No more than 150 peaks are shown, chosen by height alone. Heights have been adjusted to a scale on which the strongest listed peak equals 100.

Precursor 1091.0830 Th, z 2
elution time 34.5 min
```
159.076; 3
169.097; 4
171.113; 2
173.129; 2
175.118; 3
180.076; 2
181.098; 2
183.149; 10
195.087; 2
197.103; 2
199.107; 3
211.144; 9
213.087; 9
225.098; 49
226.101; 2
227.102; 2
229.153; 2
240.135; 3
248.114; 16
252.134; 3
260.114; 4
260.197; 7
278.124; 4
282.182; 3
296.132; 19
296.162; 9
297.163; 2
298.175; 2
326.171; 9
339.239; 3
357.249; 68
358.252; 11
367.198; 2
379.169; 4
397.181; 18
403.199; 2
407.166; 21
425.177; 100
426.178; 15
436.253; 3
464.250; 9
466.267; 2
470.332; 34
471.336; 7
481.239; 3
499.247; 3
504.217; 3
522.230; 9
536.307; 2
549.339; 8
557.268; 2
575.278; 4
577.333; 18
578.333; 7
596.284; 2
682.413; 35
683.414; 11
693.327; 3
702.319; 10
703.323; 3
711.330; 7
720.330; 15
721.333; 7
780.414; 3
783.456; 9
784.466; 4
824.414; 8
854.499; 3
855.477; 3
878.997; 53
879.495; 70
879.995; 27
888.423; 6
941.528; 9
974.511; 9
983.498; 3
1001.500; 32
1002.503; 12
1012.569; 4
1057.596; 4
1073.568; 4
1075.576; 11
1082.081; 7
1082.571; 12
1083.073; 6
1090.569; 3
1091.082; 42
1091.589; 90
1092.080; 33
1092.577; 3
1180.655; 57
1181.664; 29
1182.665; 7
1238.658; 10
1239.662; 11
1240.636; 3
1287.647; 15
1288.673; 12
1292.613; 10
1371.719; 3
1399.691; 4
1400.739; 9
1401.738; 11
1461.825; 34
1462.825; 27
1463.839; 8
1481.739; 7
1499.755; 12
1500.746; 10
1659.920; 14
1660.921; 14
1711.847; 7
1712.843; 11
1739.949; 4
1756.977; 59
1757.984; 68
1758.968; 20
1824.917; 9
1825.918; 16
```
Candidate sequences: {"HSAEPPTPALPAASATPDLPLK": "99%"}
Modified residues: none | Formula: C98H157N25O31 | Calculated monoisotopic mass: 2180.1477 Da | Precursor error: +1.7 ppm | Bonds covered: 15 of 21 | Neutral mass: 2180.151 Da | Order not fixed by the main ion series: H1-S2, P6-T7, P8-A9, P11-A12, P17-D18, L21-K22
Peak annotations: 159.076: int. SA, 169.097: int. PA, 171.113: int. PT-28, 181.098: int. PT-18, 183.149: int. LP-28, 197.103: a2, 199.107: int. PT, 211.144: int. LP, 213.087: int. PD, 225.098: b2, 226.101: b2 M+1, 227.102: int. EP, 240.135: int. PAA, 260.197: y2, 278.124: b3-18, 282.182: int. PAL, 296.132: b3, 296.162: int. PPT, 297.163: int. PPT M+1, 326.171: int. PDL, 339.239: y3-18, 357.249: y3, 358.252: y3 M+1, 367.198: int. PTPA, 397.181: a4, 407.166: b4-18, 425.177: b4, 426.178: b4 M+1, 464.250: int. PPTPA, 470.332: y4, 471.336: y4 M+1, 499.247: int. PAASAT, 504.217: b5-18, 522.230: b5, 536.307: int. PDLPL, 577.333: int. PPTPAL, 578.333: int. PPTPAL M+1, 682.413: y6, 683.414: y6 M+1, 702.319: b7-18, 703.323: b7-18 M+1, 720.330: b7, 721.333: b7 M+1, 783.456: y7, 784.466: y7 M+1, 854.499: y8, 878.997: y18^2, 879.495: y18^2 M+1, 879.995: y18^2 M+2, 888.423: b9, 941.528: y9, 983.498: b10-18, 1001.500: b10, 1002.503: b10 M+1, 1012.569: y10, 1082.081: prec-18^2, 1082.571: prec-17^2, 1083.073: prec-17^2 M+1, 1091.082: prec^2, 1091.589: prec^2 M+1, 1180.655: y12, 1181.664: y12 M+1, 1182.665: y12 M+2, 1240.636: b13, 1461.825: y15, 1462.825: y15 M+1, 1463.839: y15 M+2, 1481.739: b16-18, 1499.755: b16, 1500.746: b16 M+1, 1659.920: y17, 1660.921: y17 M+1, 1711.847: b18, 1712.843: b18 M+1, 1739.949: y18-17, 1756.977: y18, 1757.984: y18 M+1, 1824.917: b19, 1825.918: b19 M+1

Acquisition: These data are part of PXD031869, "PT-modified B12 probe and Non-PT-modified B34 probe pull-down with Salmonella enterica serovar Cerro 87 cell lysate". Sample: Salmonella enterica subsp. enterica serovar Cerro. Sample conditions: strain: Cerro 87; material: cell lysate pull-down; medium: LB; treatment: PT-modified DNA probe B12 pull-down. The peptides come from proteins digested with trypsin. The instrument was Q Exactive.